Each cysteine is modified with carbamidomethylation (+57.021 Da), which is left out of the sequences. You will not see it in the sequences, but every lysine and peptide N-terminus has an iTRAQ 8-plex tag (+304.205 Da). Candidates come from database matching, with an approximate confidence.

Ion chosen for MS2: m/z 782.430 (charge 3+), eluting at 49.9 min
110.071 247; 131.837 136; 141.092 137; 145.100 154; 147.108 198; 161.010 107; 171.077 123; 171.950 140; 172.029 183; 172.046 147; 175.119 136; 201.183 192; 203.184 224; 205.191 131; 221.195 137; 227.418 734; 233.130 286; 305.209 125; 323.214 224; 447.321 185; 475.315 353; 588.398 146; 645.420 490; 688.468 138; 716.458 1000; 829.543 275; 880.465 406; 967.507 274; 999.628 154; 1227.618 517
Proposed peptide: GLLGALTSTPYSPTQHLER
Est. probability: 99%
PTMs: only the fixed ones
Intensity explained: 56%
Backbone bonds with an ion: 9 of 18
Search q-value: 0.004
Neutral mass: 2344.268 Da
Stretches of unproven order: G1-L2, T7-T9, P10-Y11, P13-E18
Peak annotations:
110.071	immonium H
175.119	y_1
447.321	a_2
475.315	b_2
588.398	b_3
645.420	b_4
688.468	a_5
716.458	b_5
829.543	b_6
880.465	y_7
967.507	y_8
999.628	b_8-H2O
1227.618	y_10

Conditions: The material is from Capra hircus. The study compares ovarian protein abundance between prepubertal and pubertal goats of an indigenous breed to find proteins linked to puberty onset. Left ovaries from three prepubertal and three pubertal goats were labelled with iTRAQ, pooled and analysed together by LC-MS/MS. Experimental condition: strain: Anhui white goat; material: ovary; itraq mix: prepubertal and pubertal ovaries. Proteins were cut into peptides with trypsin. Acquired on Q Exactive HF.